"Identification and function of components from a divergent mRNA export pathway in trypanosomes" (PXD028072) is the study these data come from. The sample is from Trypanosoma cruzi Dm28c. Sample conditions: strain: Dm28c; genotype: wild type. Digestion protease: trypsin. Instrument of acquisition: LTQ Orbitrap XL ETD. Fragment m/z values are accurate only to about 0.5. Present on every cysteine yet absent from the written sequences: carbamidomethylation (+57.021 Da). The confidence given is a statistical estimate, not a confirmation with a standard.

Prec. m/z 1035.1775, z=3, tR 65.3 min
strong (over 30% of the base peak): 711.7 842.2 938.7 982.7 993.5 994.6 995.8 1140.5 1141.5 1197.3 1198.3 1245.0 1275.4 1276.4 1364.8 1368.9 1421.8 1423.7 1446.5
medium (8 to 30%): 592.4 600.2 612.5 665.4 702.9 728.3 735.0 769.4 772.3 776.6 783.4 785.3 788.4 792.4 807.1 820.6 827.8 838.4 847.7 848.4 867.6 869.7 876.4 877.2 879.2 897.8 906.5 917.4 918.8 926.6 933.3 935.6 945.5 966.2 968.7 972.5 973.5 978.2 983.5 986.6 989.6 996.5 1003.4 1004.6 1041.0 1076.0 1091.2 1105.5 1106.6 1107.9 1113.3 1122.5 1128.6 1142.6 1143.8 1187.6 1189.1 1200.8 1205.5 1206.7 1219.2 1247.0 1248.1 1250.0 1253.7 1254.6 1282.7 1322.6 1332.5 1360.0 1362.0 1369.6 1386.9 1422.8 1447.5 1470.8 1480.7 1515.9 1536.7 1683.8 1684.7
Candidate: VIGVADGVGGWRDEGVDPALFSNSLMENAK (prob. 99%)
Mods: none
Chemical formula: C135H211N37O45S
Calculated mass: 3102.5080 Da
Mass error: +0.8 ppm
Share of listed intensity explained: 29%
Protein: Protein phosphatase (TCDM_04007, V5BMI3)
Location: 168-197
Organism: Trypanosoma cruzi
Observed mass: 3102.511 Da
Order taken from the database: V1-I2, G3-D6, G7-V8, G9-D13, E14-G15, P18-A19, S24-L25, M26-E27, N28-K30
Peaks accounted for:
| m/z | ion |
|---|---|
| 592.4 | y5+ |
| 735.0 | b15++ |
| 792.4 | y7+ |
| 842.2 | b17++ |
| 906.5 | y8+ |
| 982.7 | b20++ |
| 993.5 | y9+ |
| 1122.5 | y10-H2O+ |
| 1140.5 | y10+ |
| 1141.5 | y10+ isotope |
| 1197.3 | y22++ |
| 1253.7 | y11+ |
| 1275.4 | y24++ |
| 1282.7 | b13+ |
| 1386.9 | b27++ |
| 1421.8 | y13+ |
| 1422.8 | y13+ isotope |
| 1446.5 | y28++ |
| 1536.7 | y14+ |